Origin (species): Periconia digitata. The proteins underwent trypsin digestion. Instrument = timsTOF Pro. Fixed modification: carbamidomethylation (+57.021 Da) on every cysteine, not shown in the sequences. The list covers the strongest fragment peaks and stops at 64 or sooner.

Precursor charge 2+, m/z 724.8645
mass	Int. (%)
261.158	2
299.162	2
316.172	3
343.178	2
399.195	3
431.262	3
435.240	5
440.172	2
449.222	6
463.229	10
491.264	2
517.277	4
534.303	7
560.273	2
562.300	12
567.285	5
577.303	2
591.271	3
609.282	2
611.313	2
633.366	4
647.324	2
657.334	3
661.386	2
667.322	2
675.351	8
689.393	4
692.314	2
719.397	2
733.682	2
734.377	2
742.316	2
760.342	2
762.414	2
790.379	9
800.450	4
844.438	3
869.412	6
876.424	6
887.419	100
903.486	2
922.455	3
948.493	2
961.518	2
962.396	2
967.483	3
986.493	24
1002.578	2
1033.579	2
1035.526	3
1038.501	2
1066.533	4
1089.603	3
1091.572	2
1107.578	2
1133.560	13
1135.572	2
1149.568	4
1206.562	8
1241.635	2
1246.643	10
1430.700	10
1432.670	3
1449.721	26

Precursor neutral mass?
The m/z less the proton mass (1.00728), all multiplied by 2, is 1447.714 Da.

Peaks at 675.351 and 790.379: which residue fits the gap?
The gap amounts to 115.028; the matching residue is aspartate (D) at residue mass 115.027.

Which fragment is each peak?
399.20 [y3 +DHK]; 675.35 [y5 +YI]; 790.38 [y6 +D]; 887.42 [y7 +P]; 986.49 [y8 +V]; 1133.56 [y9 +F]; 567.29 [y9²⁺]; 1246.64 [y10 +L]; 316.17 [b3 +MAL]; 463.23 [b4 +F]; 562.30 [b5 +V]; 657.33 [y5-H2O]; 869.41 [y7-H2O]; 435.24 [a4]; 261.16 [int(LF)]; 431.26 [int(ALFV)]

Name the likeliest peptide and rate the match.
MALFVPDYIDHK
Estimated probability: 0.99
Could also be: none in contention

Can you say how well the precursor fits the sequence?
m/z (calc) = 724.8658; error = -1.7 ppm.

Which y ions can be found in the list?
y3, y5, y6, y7, y8, y9 and y10.

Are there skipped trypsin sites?
Missed sites: 0.

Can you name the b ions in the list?
b3, b4 and b5.